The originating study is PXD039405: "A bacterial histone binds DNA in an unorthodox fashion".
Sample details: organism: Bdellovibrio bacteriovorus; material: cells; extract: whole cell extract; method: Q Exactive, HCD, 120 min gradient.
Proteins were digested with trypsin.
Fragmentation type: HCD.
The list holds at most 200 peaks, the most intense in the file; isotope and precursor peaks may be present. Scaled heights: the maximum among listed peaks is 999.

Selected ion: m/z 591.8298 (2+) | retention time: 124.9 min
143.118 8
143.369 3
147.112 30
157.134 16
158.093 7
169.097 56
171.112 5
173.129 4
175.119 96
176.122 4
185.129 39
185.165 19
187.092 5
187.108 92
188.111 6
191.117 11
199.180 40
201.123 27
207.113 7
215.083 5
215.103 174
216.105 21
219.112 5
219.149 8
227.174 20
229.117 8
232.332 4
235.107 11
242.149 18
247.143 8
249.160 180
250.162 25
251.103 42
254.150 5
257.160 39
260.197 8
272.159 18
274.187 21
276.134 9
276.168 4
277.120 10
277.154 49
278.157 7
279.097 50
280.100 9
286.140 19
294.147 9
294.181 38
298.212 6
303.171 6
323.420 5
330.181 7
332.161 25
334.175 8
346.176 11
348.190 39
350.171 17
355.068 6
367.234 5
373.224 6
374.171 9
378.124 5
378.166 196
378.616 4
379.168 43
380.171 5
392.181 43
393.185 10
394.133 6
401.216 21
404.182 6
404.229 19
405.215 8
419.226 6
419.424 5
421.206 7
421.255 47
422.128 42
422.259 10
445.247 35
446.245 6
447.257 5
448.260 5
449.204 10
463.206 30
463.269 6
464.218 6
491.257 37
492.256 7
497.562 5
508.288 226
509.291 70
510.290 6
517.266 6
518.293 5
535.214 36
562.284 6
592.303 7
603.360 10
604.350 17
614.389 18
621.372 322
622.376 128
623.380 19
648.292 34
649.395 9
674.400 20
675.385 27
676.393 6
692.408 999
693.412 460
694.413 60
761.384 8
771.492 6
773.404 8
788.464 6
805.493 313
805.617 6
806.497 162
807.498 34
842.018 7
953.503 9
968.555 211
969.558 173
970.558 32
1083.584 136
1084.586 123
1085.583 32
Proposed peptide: VDYIALSFVR, 0.99
Chemical formula: C56H87N13O15 | Theoretical neutral mass: 1181.6445 Da | Mass error: +0.5 ppm | Explained intensity: 86% | Observed mass: 1181.645 Da
What each peak is: 157.134 -> internal IA-CO, 158.093 -> y1-NH3, 173.129 -> internal LS-CO, 175.119 -> y1, 176.122 -> y1 iso1, 185.129 -> internal IA, 187.108 -> a2, 188.111 -> a2 iso1, 201.123 -> internal LS, 207.113 -> internal SF-CO, 215.103 -> b2, 216.105 -> b2 iso1, 219.149 -> internal FV-CO, 235.107 -> internal SF, 247.143 -> internal FV, 249.160 -> internal YI-CO, 250.162 -> internal YI-CO iso1, 251.103 -> internal DY-CO, 254.150 -> internal ALS-H2O, 257.160 -> y2-NH3, 272.159 -> internal ALS, 274.187 -> y2, 277.154 -> internal YI, 278.157 -> internal YI iso1, 279.097 -> internal DY, 280.100 -> internal DY iso1, 298.212 -> internal IAL, 334.175 -> internal SFV, 348.190 -> internal YIA, 350.171 -> a3, 378.166 -> b3, 379.168 -> b3 iso1, 380.171 -> b3 iso2, 392.181 -> internal DYI, 393.185 -> internal DYI iso1, 404.229 -> y3-NH3, 419.226 -> internal ALSF, 421.255 -> y3, 422.259 -> y3 iso1, 447.257 -> internal LSFV, 508.288 -> y4, 509.291 -> y4 iso1, 510.290 -> y4 iso2, 562.284 -> b5, 603.360 -> y5-H2O, 604.350 -> y5-NH3, 621.372 -> y5, 622.376 -> y5 iso1, 623.380 -> y5 iso2, 674.400 -> y6-H2O, 675.385 -> y6-NH3, 676.393 -> y6-NH3 iso1, 692.408 -> y6, 693.412 -> y6 iso1, 694.413 -> y6 iso2, 788.464 -> y7-NH3, 805.493 -> y7, 806.497 -> y7 iso1, 807.498 -> y7 iso2, 968.555 -> y8, 969.558 -> y8 iso1, 970.558 -> y8 iso2, 1083.584 -> y9, 1084.586 -> y9 iso1, 1085.583 -> y9 iso2